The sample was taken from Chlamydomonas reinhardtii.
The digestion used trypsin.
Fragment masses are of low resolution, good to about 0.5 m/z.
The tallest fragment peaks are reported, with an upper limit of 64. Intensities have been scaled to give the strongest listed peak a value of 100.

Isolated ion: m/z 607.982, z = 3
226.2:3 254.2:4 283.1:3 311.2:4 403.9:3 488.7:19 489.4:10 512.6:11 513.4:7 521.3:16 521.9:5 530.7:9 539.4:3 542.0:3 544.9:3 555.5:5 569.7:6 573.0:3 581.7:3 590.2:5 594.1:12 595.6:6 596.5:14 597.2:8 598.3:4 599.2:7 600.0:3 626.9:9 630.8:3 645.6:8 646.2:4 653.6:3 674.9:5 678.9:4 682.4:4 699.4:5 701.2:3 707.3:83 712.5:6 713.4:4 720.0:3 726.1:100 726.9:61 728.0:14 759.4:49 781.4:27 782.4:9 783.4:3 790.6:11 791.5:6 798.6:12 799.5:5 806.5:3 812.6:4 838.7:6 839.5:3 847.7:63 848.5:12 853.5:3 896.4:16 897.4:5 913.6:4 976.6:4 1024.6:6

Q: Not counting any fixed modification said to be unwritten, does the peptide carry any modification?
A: None to report.

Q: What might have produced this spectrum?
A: KNGVSAAAVKDPESYSAK
Confidence: 0.99

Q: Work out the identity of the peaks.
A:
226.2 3 unassigned
254.2 4 unassigned
283.1 3 unassigned
311.2 4 unassigned
403.9 3 unassigned
488.7 19 unassigned
489.4 10 unassigned
512.6 11 b11-H2O(2+) or y9(2+)
513.4 7 unassigned
521.3 16 b11(2+)
521.9 5 unassigned
530.7 9 unassigned
539.4 3 b6-H2O
542.0 3 unassigned
544.9 3 unassigned
555.5 5 unassigned
569.7 6 unassigned
573.0 3 unassigned
581.7 3 unassigned
590.2 5 unassigned
594.1 12 unassigned
595.6 6 unassigned
596.5 14 unassigned
597.2 8 unassigned
598.3 4 unassigned
599.2 7 unassigned
600.0 3 unassigned
626.9 9 unassigned
630.8 3 unassigned
645.6 8 unassigned
646.2 4 unassigned
653.6 3 unassigned
674.9 5 unassigned
678.9 4 unassigned
682.4 4 b8-NH3
699.4 5 b8
701.2 3 unassigned
707.3 83 unassigned
712.5 6 y14(2+)
713.4 4 unassigned
720.0 3 unassigned
726.1 100 unassigned
726.9 61 unassigned
728.0 14 unassigned
759.4 49 b15(2+)
781.4 27 y7
782.4 9 y7 13C
783.4 3 unassigned
790.6 11 y16(2+)
791.5 6 unassigned
798.6 12 b9
799.5 5 b9 13C
806.5 3 unassigned
812.6 4 unassigned
838.7 6 unassigned
839.5 3 unassigned
847.7 63 y17(2+)
848.5 12 unassigned
853.5 3 unassigned
896.4 16 y8
897.4 5 y8 13C
913.6 4 unassigned
976.6 4 unassigned
1024.6 6 unassigned

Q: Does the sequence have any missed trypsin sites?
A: 2, namely after K1 and K10.